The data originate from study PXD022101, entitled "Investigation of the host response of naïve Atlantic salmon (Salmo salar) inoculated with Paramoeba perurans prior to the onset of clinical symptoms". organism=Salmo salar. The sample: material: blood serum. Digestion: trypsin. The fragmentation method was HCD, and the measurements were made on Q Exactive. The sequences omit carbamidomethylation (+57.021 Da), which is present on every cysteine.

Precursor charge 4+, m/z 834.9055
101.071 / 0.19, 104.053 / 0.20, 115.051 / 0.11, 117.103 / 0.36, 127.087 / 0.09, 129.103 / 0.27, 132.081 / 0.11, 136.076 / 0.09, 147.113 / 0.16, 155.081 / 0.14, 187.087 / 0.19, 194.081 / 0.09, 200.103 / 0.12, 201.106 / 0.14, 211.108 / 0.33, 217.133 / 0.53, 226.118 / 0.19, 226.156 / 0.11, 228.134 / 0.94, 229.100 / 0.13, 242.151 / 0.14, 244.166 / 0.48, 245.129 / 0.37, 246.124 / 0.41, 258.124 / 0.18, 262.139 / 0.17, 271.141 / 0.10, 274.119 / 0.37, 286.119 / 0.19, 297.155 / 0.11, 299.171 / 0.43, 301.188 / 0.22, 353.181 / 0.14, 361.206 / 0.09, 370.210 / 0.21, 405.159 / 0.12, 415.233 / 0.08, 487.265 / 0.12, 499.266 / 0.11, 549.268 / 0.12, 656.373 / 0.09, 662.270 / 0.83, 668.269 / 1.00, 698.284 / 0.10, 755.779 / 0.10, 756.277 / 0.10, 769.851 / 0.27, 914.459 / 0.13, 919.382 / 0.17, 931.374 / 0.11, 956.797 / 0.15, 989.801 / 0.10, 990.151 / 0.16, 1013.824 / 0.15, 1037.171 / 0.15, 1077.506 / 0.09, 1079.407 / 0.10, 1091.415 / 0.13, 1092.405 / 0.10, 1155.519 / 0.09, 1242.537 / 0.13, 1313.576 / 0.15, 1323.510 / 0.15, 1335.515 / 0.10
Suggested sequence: VQAAVGPMTESLGQGQGQAAKDYIEELQGNPK plus a sodium ion in place of a proton (+21.982 Da), site not determined
Estimated probability: 40%
Neutral mass: 3335.593 Da
Identified fragments: b2 228.134, y2 244.166, b3 299.171, b2-NH3 211.108, y1-H2O 129.103, b4 370.210, Imm-M 104.053, Imm-Q 101.071, y1 147.113, y30^3 1037.171, internal-AAV 242.151, b4-NH3 353.181, y8 914.459, y2-H2O 226.156, y28^3 989.801, internal-QAA 271.141, y6 656.373, Imm-Y 136.076, y4 415.233